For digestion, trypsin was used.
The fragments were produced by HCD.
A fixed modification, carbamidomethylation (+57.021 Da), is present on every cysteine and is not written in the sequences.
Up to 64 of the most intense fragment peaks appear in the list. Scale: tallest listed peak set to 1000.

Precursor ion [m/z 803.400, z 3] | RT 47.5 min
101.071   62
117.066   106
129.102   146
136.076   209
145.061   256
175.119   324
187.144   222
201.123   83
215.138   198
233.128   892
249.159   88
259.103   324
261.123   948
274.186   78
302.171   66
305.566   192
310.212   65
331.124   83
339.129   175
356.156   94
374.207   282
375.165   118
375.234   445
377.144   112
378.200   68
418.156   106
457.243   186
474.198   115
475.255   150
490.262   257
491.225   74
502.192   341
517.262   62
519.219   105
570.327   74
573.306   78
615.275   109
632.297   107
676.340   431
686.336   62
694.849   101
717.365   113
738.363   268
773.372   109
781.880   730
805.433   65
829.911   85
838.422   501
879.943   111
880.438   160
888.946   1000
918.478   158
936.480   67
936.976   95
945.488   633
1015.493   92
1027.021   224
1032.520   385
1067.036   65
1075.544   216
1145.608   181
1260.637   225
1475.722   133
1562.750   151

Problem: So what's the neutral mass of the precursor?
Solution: 2407.178 Da; that is (m/z − 1.00728) times 3.

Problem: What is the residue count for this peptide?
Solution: Residue count: 21.

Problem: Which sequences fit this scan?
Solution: SGNPYITLSSQDINNKWDTVR
ID confidence: 99%

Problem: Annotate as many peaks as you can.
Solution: 101.071 is imm Q, 117.066 is a2, 136.076 is imm Y, 145.061 is b2, 175.119 is y1, 187.144 is int IT-CO, 201.123 is int LS, 215.138 is int IT, 233.128 is int PY-CO, 259.103 is b3, 261.123 is int PY, 274.186 is y2, 302.171 is int TLS, 331.124 is int SQD, 339.129 is b4-NH3, 356.156 is b4, 374.207 is int PYI, 375.165 is int NPY, 375.234 is y3, 378.200 is int YIT, 418.156 is int SSQD, 475.255 is int PYIT, 490.262 is y4, 491.225 is a5, 502.192 is b5-NH3, 519.219 is b5, 573.306 is y9++, 615.275 is b6-NH3, 632.297 is b6, 676.340 is y5, 686.336 is y11-NH3++, 694.849 is y11++, 717.365 is y18+++, 738.363 is y12++, 773.372 is y13-NH3++, 781.880 is y13++, 829.911 is y14-NH3++, 838.422 is y14++, 879.943 is y15-H2O++, 880.438 is y15-NH3++, 888.946 is y15++, 918.478 is y7, 936.480 is y16-H2O++, 936.976 is y16-NH3++, 945.488 is y16++, 1015.493 is y8-NH3, 1027.021 is y17++, 1032.520 is y8, 1067.036 is y18-NH3++, 1075.544 is y18++, 1145.608 is y9, 1260.637 is y10, 1475.722 is y12, 1562.750 is y13